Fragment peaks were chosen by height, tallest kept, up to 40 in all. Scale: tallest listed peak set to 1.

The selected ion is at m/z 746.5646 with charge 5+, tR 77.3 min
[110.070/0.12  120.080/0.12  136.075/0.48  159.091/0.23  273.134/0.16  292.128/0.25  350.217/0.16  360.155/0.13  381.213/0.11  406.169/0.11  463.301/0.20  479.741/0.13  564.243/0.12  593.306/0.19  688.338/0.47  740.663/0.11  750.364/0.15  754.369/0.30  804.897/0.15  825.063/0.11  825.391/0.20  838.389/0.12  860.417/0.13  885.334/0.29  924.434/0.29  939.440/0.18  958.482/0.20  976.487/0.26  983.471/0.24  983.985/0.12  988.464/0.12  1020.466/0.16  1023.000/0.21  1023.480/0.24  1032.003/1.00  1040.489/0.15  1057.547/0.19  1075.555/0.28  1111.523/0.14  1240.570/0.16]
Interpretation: LVHLPTC(nem)SVYQNWPTQQTPLHHVTC(nem)VDFSK 90%
Theoretical neutral mass: 3727.7916 Da
Precursor mass error: -1.3 ppm
Bonds covered: 11 of 29
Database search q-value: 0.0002
Neutral mass: 3727.787 Da
Fragment matches: imm H = 110.070 | imm F = 120.080 | imm Y = 136.075 | imm W = 159.091 | internal YQ = 292.128 | b3 = 350.217 | y3 = 381.213 | internal YQN = 406.169 | b4 = 463.301 | b8-H2O(2+) = 479.741 | y17(3+) = 688.338 | y18(3+) = 750.364 | y12(2+) = 754.369 | y13(2+) = 804.897 | b13-NH3(2+) = 825.391 | y14-NH3(2+) = 860.417 | b15-NH3(2+) = 924.434 | b8-H2O = 958.482 | b8 = 976.487 | y16(2+) = 983.471 | b16-NH3(2+) = 988.464 | y17-H2O(2+) = 1023.000 | y8 = 1023.480 | y17(2+) = 1032.003 | b9-H2O = 1057.547 | b9 = 1075.555 | b18(2+) = 1111.523

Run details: Species listed for the study: Yarrowia lipolytica and Rhodotorula toruloides. Sample conditions: strain: IFO0880; material: cells; method: label-free data-dependent acquisition, Orbitrap Fusion Lumos. The peptides come from proteins digested with trypsin. Peptide fragmentation: HCD.